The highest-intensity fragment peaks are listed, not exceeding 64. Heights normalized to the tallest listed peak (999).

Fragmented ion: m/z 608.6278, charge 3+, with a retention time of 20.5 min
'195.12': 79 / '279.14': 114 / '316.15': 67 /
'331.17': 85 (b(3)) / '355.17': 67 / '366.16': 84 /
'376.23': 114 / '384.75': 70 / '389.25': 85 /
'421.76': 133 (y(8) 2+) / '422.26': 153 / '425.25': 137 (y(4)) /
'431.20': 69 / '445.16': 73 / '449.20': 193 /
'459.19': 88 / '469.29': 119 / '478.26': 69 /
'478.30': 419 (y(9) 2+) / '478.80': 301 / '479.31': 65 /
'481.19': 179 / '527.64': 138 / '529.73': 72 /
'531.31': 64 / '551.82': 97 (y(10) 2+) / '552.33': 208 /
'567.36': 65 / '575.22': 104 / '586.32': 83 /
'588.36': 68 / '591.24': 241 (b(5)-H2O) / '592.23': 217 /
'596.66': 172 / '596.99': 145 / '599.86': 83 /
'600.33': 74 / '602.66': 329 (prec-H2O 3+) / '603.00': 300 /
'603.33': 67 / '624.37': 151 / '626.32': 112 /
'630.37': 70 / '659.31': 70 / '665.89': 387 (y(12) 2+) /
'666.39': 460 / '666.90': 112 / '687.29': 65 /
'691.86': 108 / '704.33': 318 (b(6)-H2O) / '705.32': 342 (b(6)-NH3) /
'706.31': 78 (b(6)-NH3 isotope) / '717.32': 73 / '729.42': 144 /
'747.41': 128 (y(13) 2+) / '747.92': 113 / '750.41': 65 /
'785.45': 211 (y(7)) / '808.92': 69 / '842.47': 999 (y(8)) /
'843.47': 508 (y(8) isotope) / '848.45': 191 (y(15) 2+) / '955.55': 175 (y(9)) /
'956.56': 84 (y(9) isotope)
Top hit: QDSYDLFLGGFRPHTA (0.99)
Modified residues: none
Precursor error: -1.2 ppm
Intensity explained: 47%
Bonds covered: 8 of 15
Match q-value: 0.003
Species: Saccharomyces cerevisiae
Residues whose order the peaks leave open: D2-S3, D5-L6, G10-R12, P13-A16

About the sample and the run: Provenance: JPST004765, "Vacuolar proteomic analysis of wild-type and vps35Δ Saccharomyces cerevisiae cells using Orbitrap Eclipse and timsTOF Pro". This one is from Saccharomyces cerevisiae. Sample details: strain: BY4741; material: isolated vacuoles; genotype: wild type; time: stationary phase. Proteins were cut into peptides with trypsin. Fragment m/z values are accurate only to about 0.5.